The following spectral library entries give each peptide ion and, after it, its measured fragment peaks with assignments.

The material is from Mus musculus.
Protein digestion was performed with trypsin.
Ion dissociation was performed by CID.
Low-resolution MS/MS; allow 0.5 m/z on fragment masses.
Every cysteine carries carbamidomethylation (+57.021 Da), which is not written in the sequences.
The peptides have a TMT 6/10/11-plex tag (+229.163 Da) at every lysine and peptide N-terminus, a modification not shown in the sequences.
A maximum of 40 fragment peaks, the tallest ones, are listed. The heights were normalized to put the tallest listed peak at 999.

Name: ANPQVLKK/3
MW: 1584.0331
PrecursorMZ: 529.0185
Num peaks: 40
230.24 108
301.28 62 b1
367.26 34 y2^2+
376.29 74 y1
387.37 25 a2
415.22 151 b2
416.25 35 b2 isotope
423.86 74
427.24 22
467.15 28
473.42 120 y4^2+
476.44 77
483.65 50
490.97 22
493.95 83
496.70 46
497.31 22
499.02 31
502.49 32
507.53 94
511.00 47
519.99 135
522.25 33
523.30 295 prec-18^3+
584.07 39
585.23 26
585.97 365 y6^2+
605.40 120 b7^2+
614.41 67
634.62 28
640.13 30
642.92 235 y7^2+
678.40 242
705.30 29
706.80 60
714.28 999
715.60 989 y2-18
733.32 38
739.28 34 b5
846.40 48
Chance of being right: 99%